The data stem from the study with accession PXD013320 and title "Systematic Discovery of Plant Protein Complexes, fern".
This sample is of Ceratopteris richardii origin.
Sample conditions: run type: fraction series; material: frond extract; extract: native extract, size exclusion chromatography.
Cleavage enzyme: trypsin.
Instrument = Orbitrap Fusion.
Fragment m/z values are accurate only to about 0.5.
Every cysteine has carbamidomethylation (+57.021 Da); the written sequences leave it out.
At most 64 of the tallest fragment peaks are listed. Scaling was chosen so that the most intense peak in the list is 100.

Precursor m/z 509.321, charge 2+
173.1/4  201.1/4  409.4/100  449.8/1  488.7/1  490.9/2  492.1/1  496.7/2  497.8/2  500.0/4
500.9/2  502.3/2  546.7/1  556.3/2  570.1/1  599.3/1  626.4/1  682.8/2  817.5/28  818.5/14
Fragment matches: 409.4 [y7++], 817.5 [y7], 818.5 [y7 isotope], 173.1 [a2], 201.1 [b2]
Putative peptide: SIPTVIIFK (40%); alternatively SIPTVLIFK (20%)